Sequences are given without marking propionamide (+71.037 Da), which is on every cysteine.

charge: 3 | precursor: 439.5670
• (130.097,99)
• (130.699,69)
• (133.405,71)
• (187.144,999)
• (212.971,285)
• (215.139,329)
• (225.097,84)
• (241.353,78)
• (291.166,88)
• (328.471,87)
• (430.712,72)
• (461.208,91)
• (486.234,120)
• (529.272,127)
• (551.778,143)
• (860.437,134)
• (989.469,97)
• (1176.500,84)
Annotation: 291.166 (y3 +SGK) | 529.272 (y5 +TH) | 430.712 (y7^2+ +W(+31.99)L) | 989.469 (y8 +E) | 551.778 (y9^2+ +L) | 215.139 (b2 +TL) | 486.234 (y8-18^2+) | 187.144 (a2) | 225.097 (internal HS)
Candidate: TLLEW(+31.99)LTHSGK
Estimated confidence: very likely, 90%
Mods: dioxidation on W5
Elemental formula: C59H93N15O19
Monoisotopic mass: 1315.6772 Da
Mass error: +1.5 ppm
Precursor neutral mass: 1315.679 Da

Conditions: This one is from Bos taurus. Experimental condition: strain: German Holstein; material: kidney cortex and medulla; medium: total mixed ration, 15% crude protein. Proteins were subjected to digestion with trypsin. MS instrument: Q Exactive HF.